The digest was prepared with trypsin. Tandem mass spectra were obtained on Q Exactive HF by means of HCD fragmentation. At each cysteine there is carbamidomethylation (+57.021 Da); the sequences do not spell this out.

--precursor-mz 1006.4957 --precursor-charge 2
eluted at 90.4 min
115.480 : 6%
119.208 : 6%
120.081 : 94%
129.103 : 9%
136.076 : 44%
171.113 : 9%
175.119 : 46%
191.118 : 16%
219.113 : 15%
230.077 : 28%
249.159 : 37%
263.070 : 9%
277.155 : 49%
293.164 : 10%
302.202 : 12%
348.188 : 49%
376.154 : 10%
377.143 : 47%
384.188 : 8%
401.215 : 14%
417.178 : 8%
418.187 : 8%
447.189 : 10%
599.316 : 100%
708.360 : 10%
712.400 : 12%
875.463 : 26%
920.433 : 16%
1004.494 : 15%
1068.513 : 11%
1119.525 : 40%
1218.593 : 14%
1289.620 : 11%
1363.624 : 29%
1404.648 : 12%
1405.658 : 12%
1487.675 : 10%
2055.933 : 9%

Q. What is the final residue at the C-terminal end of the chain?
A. It is arginine (R).

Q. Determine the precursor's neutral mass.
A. Taking the proton mass 1.00728 off the m/z and then multiplying by 2 gives 2010.977 Da.

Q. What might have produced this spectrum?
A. IYALM(ox)DAVDEYIPTPER 90%

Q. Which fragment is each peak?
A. {"imm Y": 136.076, "internal AV": 171.113, "y1": 175.119, "a2": 249.159, "internal M(ox)D": 263.070, "b2": 277.155, "b3": 348.188, "internal LM(ox)D": 376.154, "y3-NH3": 384.188, "y3": 401.215, "internal ALM(ox)D": 447.189, "y5": 599.316, "y6": 712.400, "y7": 875.463, "y8": 1004.494, "y9": 1119.525, "y10": 1218.593, "y11": 1289.620, "y12": 1404.648, "y12 13C": 1405.658}

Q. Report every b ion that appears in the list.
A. b2 and b3.

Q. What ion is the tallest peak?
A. Peak m/z 599.316 -> y5: the last 5 residues (PTPER), charge 1+.

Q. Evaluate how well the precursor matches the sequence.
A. The calculated m/z equals 1006.4877; accordingly, the error equals +7.9 ppm.

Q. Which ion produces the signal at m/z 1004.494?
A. m/z: 1004.494 | Ion: y8 | Description: the last 8 residues (EYIPTPER), charge 1+